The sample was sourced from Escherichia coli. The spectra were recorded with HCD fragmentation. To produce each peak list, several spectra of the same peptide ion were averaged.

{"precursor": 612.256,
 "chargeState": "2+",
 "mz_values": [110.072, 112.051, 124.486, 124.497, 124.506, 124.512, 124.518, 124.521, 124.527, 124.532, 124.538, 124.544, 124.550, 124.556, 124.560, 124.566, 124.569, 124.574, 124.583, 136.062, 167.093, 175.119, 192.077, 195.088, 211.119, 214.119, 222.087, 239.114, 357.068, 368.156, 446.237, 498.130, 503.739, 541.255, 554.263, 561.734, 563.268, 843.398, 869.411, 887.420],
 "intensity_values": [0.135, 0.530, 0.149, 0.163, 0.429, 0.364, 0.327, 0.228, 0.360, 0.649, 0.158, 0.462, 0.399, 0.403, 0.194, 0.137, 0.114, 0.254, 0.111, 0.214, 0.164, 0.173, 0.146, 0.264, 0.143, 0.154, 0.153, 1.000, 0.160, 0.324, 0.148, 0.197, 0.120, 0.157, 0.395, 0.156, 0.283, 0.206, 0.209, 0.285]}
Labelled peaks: y1 at 175.119; y4 at 446.237; y9^2+ at 561.734; b2 at 239.114; b3 at 368.156; y8-98 at 887.420; a2 at 211.119; parent-98^2+ at 563.268; imm. H at 110.072
Potential peptides: {"THEQT(ph)TAAER": "70%", "THEQTT(ph)AAER": "30%"}
These differ only in where the modification sits.
Protein match: Purine nucleoside phosphorylase DeoD-type (deoD, P0ABP8); Location: 209-218; Species: Escherichia coli